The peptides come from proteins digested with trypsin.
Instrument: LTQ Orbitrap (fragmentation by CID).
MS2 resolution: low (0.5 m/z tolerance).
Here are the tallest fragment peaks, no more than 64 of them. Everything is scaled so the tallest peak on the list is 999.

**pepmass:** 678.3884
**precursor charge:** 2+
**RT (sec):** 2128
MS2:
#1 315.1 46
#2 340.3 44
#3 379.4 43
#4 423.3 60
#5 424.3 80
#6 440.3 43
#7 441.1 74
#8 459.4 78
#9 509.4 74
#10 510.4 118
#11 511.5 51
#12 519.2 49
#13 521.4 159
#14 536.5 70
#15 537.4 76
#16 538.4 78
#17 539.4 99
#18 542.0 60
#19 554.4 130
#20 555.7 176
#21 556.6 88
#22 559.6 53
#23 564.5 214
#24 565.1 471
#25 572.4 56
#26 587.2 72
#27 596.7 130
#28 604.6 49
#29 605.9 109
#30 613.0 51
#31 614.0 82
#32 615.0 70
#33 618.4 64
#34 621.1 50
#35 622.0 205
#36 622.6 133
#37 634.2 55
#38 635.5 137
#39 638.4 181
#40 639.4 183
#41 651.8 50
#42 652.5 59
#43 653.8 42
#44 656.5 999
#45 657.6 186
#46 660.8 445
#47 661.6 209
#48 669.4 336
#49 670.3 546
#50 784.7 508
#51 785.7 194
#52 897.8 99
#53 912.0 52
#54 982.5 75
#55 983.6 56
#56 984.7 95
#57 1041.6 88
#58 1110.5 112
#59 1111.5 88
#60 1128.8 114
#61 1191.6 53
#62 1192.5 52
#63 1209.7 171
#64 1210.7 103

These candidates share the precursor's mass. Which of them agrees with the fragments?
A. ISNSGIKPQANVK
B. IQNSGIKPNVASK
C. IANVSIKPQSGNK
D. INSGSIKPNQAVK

Option D. Matches (b and y ions) = 13 for A, 4 for B, 3 for C and 16 for D.

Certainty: firm, 99%
Annotated peaks:
559.6 → y5
656.5 → y6
784.7 → y7
897.8 → y8
984.7 → y9
1041.6 → y10
521.4 → y10 2+
1128.8 → y11
565.1 → y11 2+
622.0 → y12 2+
315.1 → b3
459.4 → b5
572.4 → b6
1110.5 → b11
1209.7 → b12
554.4 → b6-H2O
669.4 → p-H2O 2+
657.6 → y6 M+1
785.7 → y7 M+1
1111.5 → b11 M+1
1210.7 → b12 M+1